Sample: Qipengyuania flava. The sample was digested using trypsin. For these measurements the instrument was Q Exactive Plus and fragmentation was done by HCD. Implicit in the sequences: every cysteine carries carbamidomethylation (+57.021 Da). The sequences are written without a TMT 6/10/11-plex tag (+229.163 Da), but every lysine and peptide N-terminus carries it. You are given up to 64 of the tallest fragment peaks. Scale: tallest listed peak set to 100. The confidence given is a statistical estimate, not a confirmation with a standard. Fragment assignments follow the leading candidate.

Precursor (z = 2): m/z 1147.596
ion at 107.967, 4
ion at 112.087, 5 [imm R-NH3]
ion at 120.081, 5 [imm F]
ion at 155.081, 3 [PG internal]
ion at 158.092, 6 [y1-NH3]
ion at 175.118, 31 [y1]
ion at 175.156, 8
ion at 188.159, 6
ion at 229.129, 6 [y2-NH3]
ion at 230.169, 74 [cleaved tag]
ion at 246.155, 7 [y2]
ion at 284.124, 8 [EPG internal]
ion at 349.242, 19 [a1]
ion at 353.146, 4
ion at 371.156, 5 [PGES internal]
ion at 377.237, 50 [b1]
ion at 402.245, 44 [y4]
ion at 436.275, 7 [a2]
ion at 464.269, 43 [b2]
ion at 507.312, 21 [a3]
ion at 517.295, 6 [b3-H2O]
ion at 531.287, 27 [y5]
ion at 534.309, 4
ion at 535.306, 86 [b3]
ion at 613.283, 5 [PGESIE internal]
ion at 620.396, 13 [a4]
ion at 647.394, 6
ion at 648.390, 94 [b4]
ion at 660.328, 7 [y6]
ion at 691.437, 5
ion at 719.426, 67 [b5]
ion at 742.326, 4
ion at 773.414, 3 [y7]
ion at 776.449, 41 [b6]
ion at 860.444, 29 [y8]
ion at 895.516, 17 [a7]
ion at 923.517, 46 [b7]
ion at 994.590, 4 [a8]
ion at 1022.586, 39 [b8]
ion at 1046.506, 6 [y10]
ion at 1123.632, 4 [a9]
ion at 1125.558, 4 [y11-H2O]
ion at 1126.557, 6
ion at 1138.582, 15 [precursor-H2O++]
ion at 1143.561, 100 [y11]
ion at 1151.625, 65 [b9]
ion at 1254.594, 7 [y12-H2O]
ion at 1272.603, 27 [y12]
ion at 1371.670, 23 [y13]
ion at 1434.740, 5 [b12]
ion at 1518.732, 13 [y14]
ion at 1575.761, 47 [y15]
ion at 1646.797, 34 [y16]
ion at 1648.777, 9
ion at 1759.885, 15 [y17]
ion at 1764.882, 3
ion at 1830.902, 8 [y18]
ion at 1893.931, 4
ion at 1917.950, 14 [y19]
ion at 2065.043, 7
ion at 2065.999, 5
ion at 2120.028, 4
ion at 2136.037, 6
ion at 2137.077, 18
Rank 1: FSALAGFVEPGESIEEGVAR
Certainty: 99%
Elemental formula: C100[13C]4H161N24[15N]O33
Theoretical neutral mass: 2293.1793 Da
Matched intensity: 92%
Cleavages seen: 17 of 19
Neutral mass: 2293.177 Da
Residues the ladder does not order: G11-E12, G17-V18